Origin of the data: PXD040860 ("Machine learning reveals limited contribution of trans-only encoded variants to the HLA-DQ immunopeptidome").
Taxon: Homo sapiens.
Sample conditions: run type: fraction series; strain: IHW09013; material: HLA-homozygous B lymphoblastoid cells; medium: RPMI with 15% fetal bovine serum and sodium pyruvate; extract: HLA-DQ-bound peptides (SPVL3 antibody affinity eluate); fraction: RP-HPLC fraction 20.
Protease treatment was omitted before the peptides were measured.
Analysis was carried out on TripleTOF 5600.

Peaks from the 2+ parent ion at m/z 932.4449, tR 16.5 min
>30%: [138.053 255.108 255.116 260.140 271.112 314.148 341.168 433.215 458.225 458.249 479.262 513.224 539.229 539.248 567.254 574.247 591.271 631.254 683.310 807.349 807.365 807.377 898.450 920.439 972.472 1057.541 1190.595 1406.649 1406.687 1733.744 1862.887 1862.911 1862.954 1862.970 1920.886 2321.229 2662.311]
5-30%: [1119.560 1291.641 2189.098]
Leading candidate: WTAVDTAAQISEQKSND
Confidence: highly likely
PTMs: none | Formula: C78H122N22O31 | Calculated mass: 1862.8646 Da | Backbone bonds with an ion: 7 of 16 | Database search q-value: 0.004 | Source protein: HLA class I histocompatibility antigen, alpha chain E (HLA-E, P13747) | Taxon: Homo sapiens
Labelled peaks:
y8: 920.44
y13: 1406.65
y7: 807.35
y11: 1190.60
b3-H2O: 341.17
QISE internal: 458.23
b10: 1057.54
y5: 591.27
a2: 260.14
y5-NH3: 574.25
b4: 458.25
y10: 1119.56
y12: 1291.64